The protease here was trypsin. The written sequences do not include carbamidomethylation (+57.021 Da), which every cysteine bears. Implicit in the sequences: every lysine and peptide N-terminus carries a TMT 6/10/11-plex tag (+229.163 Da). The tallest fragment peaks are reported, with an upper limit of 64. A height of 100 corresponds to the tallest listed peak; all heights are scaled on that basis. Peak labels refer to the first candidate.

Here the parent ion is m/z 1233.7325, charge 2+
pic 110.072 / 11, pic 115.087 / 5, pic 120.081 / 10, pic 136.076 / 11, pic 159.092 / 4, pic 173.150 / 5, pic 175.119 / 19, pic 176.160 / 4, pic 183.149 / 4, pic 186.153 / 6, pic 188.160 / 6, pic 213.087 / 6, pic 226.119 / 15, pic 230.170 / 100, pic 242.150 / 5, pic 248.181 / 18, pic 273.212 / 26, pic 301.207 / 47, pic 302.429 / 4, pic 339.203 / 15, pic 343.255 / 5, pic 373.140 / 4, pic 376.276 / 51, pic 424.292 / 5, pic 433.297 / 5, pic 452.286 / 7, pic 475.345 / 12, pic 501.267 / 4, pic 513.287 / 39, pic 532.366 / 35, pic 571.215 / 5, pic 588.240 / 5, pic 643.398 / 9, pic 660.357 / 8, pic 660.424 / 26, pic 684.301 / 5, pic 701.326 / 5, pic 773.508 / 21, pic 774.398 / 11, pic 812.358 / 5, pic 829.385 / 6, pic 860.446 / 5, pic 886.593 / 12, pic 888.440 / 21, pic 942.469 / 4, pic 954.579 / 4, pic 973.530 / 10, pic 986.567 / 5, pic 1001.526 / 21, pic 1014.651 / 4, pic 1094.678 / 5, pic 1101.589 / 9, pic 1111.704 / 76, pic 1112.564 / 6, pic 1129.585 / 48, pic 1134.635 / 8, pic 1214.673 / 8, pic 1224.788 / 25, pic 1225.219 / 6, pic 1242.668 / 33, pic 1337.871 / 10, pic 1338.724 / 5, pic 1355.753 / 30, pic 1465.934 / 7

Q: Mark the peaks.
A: F immonium (120.081), internal PD (213.087), internal PQ (226.119), intact tag (230.170), internal LQ (242.150), a1 (273.212), b1 (301.207), internal LPQ (339.203), y1 (376.276), internal QILP (452.286), y2 (475.345), b3 (513.287), y3 (532.366), internal PDFNN (588.240), y4-NH3 (643.398), b4 (660.357), y4 (660.424), internal PDFNNL (701.326), y5 (773.508), b5 (774.398), a6 (860.446), y6 (886.593), b6 (888.440), a7 (973.530), b7 (1001.526), y7 (1014.651), y8-NH3 (1094.678), a8 (1101.589), y8 (1111.704), b8-NH3 (1112.564), b8 (1129.585), a9 (1214.673), y9 (1224.788), precursor-NH3^2 (1225.219), b9 (1242.668), y10 (1337.871), b10-NH3 (1338.724), b10 (1355.753), y11 (1465.934)

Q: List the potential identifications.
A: APDFNNLQILPQLLQGVK
Confidence in the match: 99%

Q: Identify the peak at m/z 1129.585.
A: m/z 1129.585 is b8: the first 8 residues (APDFNNLQ), charge 1+.